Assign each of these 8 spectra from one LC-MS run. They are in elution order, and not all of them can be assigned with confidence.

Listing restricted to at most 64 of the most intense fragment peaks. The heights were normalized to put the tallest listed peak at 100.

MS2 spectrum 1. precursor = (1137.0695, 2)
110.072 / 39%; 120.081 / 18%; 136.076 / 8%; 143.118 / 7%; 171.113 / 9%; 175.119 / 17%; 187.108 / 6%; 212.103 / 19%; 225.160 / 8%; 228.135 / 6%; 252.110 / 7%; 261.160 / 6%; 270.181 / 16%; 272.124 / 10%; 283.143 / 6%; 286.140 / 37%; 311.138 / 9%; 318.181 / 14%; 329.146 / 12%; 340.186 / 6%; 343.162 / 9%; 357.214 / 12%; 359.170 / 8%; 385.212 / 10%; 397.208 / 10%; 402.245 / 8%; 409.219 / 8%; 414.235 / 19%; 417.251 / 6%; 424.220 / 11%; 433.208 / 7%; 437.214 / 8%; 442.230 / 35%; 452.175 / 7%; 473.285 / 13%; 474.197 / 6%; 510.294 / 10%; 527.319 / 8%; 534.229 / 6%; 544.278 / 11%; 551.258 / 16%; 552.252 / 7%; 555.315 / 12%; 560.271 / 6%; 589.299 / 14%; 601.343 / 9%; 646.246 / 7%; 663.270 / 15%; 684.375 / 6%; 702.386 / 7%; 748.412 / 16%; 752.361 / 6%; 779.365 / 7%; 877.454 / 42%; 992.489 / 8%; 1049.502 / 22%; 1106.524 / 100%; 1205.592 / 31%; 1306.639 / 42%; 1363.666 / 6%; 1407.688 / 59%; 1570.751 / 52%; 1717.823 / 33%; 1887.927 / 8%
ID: IGDVGLFYTTVGGDEFQANLR via the M+1 peak [secure]
Matched intensity: 74%
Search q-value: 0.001
Stretches of unproven order: I1-G2, N19-L20
Assigned peaks: imm(F) 120.081; imm(Y) 136.076; a2 143.118; b2 171.113; y1 175.119; int(NL) 228.135; int(LF) 261.160; int(VGL) 270.181; int(GDV) 272.124; int(FY-CO) 283.143; b3 286.140; int(FY) 311.138; int(GLF) 318.181; int(GDVG) 329.146; a4 357.214; b4 385.212; y3 402.245; a5 414.235; int(VGLF) 417.251; b5-H2O 424.220; b5 442.230; y4 473.285; a6 527.319; b6 555.315; y5 601.343; b7-H2O 684.375; b7 702.386; y6 748.412; y7 877.454; y8 992.489; y9 1049.502; y10 1106.524; y11 1205.592; y12 1306.639; y13 1407.688; y14 1570.751; y15 1717.823; y17 1887.927

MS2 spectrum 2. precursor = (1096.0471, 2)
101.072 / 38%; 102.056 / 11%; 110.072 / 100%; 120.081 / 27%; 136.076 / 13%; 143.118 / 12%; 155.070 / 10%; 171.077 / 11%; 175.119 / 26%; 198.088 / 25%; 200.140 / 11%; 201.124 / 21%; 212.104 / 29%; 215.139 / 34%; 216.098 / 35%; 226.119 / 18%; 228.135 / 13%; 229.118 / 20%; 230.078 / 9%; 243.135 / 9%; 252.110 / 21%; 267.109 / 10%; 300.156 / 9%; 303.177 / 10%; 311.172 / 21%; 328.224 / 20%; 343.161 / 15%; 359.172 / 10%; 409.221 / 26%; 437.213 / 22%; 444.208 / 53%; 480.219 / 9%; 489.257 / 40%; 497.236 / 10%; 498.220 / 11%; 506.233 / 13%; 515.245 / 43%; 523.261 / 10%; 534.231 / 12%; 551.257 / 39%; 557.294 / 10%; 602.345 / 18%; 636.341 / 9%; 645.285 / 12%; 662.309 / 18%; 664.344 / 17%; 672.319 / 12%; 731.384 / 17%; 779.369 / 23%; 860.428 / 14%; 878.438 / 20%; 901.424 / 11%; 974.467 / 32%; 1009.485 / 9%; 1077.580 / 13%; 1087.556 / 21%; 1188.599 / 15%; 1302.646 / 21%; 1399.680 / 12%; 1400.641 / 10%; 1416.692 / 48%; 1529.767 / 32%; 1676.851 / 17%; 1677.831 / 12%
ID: [+57.0215]-ASLDAFLNNTINEEIWQR [favoured]
Assigned peaks: a1 101.072; imm(E) 102.056; imm(F) 120.081; y1 175.119; b2-H2O 198.088; int(LN-CO) 200.140; int(SL) 201.124; int(TI) 215.139; b2 216.098; int(LN) 228.135; int(LD) 229.118; int(EI) 243.135; int(LDA) 300.156; y2 303.177; b3-H2O 311.172; b4 444.208; y3 489.257; b5-H2O 497.236; b5 515.245; y4 602.345; b6 662.309; y5 731.384; y6 860.428; y7 974.467; y8 1087.556; y9 1188.599; y10 1302.646; y11 1416.692; y12 1529.767; y13 1676.851

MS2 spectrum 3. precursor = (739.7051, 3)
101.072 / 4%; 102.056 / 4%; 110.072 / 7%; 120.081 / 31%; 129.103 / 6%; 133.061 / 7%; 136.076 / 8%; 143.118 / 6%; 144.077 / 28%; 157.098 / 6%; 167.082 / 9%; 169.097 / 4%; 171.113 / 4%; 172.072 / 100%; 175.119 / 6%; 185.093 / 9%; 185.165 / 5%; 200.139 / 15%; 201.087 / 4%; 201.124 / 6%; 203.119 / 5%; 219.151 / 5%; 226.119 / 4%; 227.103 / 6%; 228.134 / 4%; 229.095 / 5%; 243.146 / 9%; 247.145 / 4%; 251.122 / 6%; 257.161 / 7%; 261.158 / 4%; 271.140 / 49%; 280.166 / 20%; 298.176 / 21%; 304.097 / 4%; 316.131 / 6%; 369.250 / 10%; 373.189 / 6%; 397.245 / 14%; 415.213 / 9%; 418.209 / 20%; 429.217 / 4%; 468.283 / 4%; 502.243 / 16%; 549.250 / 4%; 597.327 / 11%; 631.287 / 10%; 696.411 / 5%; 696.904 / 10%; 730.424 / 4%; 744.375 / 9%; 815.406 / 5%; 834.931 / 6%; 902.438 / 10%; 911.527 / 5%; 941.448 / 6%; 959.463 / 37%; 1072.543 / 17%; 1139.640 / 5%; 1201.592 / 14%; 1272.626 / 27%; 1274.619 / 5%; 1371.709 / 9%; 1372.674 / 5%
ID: [+57.0215]-GGVFMPSLVAEIGSAIESHMK [favoured]
Assigned peaks: imm(E) 102.056; imm(H) 110.072; imm(F) 120.081; y1-H2O 129.103; int(VA-CO) 143.118; a2 144.077; int(GV) 157.098; int(PS-H2O) 167.082; int(VA) 171.113; b2 172.072; int(PS) 185.093; int(AE) 201.087; int(SL) 201.124; int(VF-CO) 219.151; a3 243.146; int(VF) 247.145; b3 271.140; int(PSL-H2O) 280.166; int(PSL) 298.176; int(MPS) 316.131; int(PSLV) 397.245; y3 415.213; b4 418.209; int(MPSL) 429.217; int(PSLVA) 468.283; y4 502.243; b5 549.250; int(PSLVAE) 597.327; y5 631.287; y6 744.375; y7 815.406; y16++ 834.931; y8 902.438; y9-H2O 941.448; y9 959.463; y10 1072.543; y11 1201.592; y12 1272.626; y13 1371.709

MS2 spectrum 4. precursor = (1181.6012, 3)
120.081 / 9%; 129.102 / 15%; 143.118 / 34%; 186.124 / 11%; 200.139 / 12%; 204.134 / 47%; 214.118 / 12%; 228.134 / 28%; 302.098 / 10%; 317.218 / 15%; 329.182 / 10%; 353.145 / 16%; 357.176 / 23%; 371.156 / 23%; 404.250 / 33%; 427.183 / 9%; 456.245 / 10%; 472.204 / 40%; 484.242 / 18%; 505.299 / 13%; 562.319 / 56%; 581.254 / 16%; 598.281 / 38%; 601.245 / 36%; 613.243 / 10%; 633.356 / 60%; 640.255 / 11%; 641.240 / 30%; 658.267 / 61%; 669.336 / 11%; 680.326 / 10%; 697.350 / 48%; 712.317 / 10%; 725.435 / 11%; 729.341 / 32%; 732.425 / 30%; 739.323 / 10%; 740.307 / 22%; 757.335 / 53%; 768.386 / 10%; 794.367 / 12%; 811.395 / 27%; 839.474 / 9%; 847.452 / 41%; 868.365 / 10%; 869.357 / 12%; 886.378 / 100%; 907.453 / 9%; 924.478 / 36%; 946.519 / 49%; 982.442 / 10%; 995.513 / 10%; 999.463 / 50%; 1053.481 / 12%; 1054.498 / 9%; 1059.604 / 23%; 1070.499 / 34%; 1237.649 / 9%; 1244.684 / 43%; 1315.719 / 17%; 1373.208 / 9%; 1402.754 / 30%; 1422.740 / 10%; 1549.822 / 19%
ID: [+57.0215]-LGEDEGVELAPGSELNVNLFSAGQIVDVAGTSIGK [favoured]
Assigned peaks: imm(F) 120.081; y1-H2O 129.102; a1 143.118; y2-H2O 186.124; a2 200.139; y2 204.134; int(NV) 214.118; b2 228.134; int(GED) 302.098; y3 317.218; a3 329.182; b3 357.176; int(PGSE) 371.156; y4 404.250; int(ELNV) 456.245; b4 472.204; int(PGSEL) 484.242; y5 505.299; y6 562.319; int(PGSELN) 598.281; b5 601.245; y7 633.356; b6-H2O 640.255; b6 658.267; a7 729.341; y8 732.425; b7-H2O 739.323; b7 757.335; y9 847.452; b8-H2O 868.365; b8 886.378; y10 946.519; b9 999.463; y11 1059.604; b10 1070.499; y13 1244.684; y14 1315.719; y15 1402.754; y16 1549.822

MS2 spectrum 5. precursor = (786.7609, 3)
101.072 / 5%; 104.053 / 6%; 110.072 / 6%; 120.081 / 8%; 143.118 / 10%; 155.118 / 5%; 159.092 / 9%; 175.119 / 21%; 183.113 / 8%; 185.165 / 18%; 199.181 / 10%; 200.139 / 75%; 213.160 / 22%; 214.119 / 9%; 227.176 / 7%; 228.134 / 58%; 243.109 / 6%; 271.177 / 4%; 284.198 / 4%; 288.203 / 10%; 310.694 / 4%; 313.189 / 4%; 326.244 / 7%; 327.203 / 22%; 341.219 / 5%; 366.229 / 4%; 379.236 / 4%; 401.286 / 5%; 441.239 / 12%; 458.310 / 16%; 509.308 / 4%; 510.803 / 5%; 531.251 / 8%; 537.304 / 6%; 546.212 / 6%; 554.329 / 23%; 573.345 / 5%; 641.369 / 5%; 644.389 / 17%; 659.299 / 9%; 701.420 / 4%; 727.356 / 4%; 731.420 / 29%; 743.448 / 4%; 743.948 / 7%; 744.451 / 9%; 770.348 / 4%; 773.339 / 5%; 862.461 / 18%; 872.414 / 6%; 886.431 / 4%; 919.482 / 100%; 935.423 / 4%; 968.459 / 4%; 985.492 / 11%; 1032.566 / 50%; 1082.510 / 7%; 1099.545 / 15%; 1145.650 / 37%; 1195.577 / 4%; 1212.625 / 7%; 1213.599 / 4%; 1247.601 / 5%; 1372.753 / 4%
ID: NIVNISSEQNILLGMSWGLLR via the M+1 peak [secure]
Matched intensity: 77%
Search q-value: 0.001
Stretches of unproven order: N1-I2, N4-I5, S6-Q9
Assigned peaks: imm(Q) 101.072; imm(M) 104.053; imm(W) 159.092; y1 175.119; int(IV-CO) 185.165; int(IL-CO) 199.181; a2 200.139; int(IV) 213.160; int(VN) 214.119; int(IL) 227.176; b2 228.134; int(QN) 243.109; y2-NH3 271.177; int(LLG) 284.198; y2 288.203; b3 327.203; int(NIL) 341.219; y3 401.286; y4 458.310; b5-NH3 537.304; b5 554.329; y5 644.389; y6 731.420; y7 862.461; y8 919.482; b9 985.492; y9 1032.566; b10-NH3 1082.510; b10 1099.545; y10 1145.650; b11 1212.625

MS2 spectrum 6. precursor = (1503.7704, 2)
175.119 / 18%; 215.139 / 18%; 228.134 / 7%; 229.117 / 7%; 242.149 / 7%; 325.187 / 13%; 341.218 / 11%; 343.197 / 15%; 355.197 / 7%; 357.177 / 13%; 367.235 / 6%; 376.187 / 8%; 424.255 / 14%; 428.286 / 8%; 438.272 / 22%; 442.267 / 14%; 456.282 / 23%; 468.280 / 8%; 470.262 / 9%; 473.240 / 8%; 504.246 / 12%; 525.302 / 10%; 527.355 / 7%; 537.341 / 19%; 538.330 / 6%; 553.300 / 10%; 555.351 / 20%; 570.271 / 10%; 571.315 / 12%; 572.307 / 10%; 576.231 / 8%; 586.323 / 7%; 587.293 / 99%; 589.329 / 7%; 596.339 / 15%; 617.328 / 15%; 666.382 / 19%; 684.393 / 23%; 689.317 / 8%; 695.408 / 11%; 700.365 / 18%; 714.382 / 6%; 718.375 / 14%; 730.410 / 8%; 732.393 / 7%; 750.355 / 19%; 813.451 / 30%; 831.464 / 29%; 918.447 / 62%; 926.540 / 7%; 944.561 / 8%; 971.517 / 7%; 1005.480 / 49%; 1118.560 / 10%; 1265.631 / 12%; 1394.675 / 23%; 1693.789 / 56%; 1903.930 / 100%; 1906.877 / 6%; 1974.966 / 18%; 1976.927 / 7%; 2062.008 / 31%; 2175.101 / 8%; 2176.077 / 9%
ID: TLIGAVEFISAPIPSDEFISPAYPWER via the M+1 peak [secure]
Matched intensity: 73%
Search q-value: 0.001
Stretches of unproven order: T1-L2, I3-A5, P12-I13, P14-D16, P21-A22, P24-E26
Assigned peaks: y1 175.119; b2 215.139; int(GAV) 228.134; int(VE) 229.117; int(IGA) 242.149; int(IGAV) 341.218; int(GAVE) 357.177; b4-H2O 367.235; int(VEF) 376.187; a5 428.286; b5-H2O 438.272; b5 456.282; a6 527.355; b6-H2O 537.341; b6 555.351; y4-NH3 570.271; int(PSDEF) 576.231; y4 587.293; b7-H2O 666.382; b7 684.393; int(PSDEFI) 689.317; y5 750.355; b8-H2O 813.451; b8 831.464; y7 918.447; b9-H2O 926.540; y8 1005.480; y9 1118.560; y10 1265.631; y11 1394.675; y14 1693.789; y16 1903.930; y17 1974.966; y18 2062.008

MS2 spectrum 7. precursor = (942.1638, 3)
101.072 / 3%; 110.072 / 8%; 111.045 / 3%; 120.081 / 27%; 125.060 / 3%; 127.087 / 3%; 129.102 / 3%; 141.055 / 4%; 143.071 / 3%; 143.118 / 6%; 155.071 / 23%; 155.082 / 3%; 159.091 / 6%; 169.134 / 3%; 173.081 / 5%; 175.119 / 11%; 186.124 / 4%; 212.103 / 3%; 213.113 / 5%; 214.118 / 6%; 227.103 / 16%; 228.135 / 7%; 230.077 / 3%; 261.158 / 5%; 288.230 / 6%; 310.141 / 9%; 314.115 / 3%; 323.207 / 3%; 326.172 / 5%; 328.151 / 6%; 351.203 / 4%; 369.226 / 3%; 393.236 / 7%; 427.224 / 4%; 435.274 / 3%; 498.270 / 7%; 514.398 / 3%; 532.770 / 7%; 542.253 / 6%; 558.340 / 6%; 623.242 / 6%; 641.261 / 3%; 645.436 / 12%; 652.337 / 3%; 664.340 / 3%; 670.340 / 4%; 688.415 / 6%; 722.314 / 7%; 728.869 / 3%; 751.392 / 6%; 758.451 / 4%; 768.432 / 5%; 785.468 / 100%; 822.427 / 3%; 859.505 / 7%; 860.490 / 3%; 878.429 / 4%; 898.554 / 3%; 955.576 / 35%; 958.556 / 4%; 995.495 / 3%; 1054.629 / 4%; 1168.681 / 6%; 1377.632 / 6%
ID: AGWPETVDKPEVSFLNVGIPGPVFIR [probable]
Matched intensity: 62%
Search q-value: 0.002
Cleavage: one end was not made by the enzyme
Stretches of unproven order: A1-V12, S13-L15, G21-V23, F24-I25
Assigned peaks: a2 101.072; imm(F) 120.081; int(PG-CO) 127.087; int(PG) 155.082; imm(W) 159.091; y1 175.119; int(NV-CO) 186.124; int(NV) 214.118; int(PE) 227.103; int(LN) 228.135; int(FL) 261.158; int(PET-H2O) 310.141; int(PEV) 326.172; int(PET) 328.151; int(PGPV) 351.203; y7++ 393.236; y3 435.274; int(PGPVF) 498.270; int(PETVDK) 670.340; y6 688.415; y14++ 758.451; y7-NH3 768.432; y7 785.468; y8 898.554; y9 955.576; y10 1054.629; y11 1168.681

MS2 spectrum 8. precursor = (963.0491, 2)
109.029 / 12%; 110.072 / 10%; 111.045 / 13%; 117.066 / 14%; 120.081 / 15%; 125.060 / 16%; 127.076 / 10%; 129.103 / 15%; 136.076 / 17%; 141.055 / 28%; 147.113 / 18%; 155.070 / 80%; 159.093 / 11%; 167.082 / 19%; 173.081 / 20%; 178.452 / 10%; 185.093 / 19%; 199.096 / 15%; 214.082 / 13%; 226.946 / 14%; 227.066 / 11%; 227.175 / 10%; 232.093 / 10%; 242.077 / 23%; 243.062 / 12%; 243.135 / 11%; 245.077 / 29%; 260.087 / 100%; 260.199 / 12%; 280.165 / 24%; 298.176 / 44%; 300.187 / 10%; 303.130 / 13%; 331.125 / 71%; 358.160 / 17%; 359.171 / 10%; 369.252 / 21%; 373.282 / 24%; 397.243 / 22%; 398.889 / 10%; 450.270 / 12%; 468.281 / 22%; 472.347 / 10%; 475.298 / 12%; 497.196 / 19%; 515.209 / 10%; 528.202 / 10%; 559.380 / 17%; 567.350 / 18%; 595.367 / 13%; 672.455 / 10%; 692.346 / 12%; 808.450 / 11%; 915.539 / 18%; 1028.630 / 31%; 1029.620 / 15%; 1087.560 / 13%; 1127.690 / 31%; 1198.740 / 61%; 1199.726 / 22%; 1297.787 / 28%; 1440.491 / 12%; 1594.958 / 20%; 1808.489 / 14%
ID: [+57.0215]-SDAPSLVAVLNELSVLLK [favoured]
Assigned peaks: a1 117.066; y1-H2O 129.103; y1 147.113; int(PS-H2O) 167.082; int(PS) 185.093; int(LL) 227.175; a2 232.093; b2-H2O 242.077; int(EL) 243.135; b2 260.087; y2 260.199; int(PSL-H2O) 280.165; int(PSL) 298.176; a3 303.130; b3 331.125; y3 373.282; int(PSLV) 397.243; int(PSLVA) 468.281; y4 472.347; b5-H2O 497.196; b5 515.209; y5 559.380; int(PSLVAV) 567.350; y6 672.455; y8 915.539; y9 1028.630; y10 1127.690; y11 1198.740; y12 1297.787; y15 1594.958

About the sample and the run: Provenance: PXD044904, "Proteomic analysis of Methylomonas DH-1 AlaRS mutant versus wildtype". The sample was obtained from Methylomonas sp. Sample conditions: strain: DH-1; material: cells; medium: nitrate mineral salts medium with 20% methane. The proteins were cleaved with trypsin. Tandem mass spectra were obtained on Q Exactive Plus by means of HCD fragmentation.